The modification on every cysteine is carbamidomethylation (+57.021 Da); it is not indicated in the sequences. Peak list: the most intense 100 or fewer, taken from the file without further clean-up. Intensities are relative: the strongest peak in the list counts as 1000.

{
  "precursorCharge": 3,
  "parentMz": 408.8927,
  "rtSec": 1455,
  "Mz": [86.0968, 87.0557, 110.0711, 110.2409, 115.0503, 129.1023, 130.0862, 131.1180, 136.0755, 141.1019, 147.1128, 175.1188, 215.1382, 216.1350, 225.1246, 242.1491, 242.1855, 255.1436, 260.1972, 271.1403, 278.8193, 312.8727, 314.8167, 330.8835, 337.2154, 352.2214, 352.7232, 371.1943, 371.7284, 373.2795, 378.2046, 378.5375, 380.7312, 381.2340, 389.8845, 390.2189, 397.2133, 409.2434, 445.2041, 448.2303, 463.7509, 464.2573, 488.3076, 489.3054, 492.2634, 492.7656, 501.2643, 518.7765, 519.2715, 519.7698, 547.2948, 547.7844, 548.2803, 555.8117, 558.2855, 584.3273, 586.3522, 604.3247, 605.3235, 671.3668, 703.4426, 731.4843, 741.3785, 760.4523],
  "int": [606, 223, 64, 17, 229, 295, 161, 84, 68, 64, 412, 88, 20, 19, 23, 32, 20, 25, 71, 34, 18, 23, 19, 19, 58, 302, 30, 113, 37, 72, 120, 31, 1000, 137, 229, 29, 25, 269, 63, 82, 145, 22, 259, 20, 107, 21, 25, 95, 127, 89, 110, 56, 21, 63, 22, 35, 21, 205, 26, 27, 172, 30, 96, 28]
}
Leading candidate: LQK(+114.04)HGVCIR (confident, 99%)
Chemical formula: C51H89N19O14S
Matched intensity: 23%
Bond coverage: 6 of 8
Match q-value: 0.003
Protein's organism: Mus musculus
Observed mass: 1223.656 Da
Matched peaks: 175.1188 -> y1+; 448.2303 -> y3+; 547.2948 -> y4+; 604.3247 -> y5+; 741.3785 -> y6+; 371.1943 -> y6++; 492.2634 -> y7++; 242.1491 -> b2+; 547.7844 -> y8-NH3++; 225.1246 -> b2-NH3+; 86.0968 -> immonium L/I; 110.0711 -> immonium H; 492.7656 -> y7++ iso1; 605.3235 -> y5+ iso1

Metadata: Species sampled: Mus musculus. Conditions of this sample: material: macrophages; treatment: interleukin-4; extract: K-ε-GG ubiquitin remnant peptide enrichment. The digesting enzyme was trypsin. Spectra were acquired by HCD fragmentation; the instrument was Q Exactive.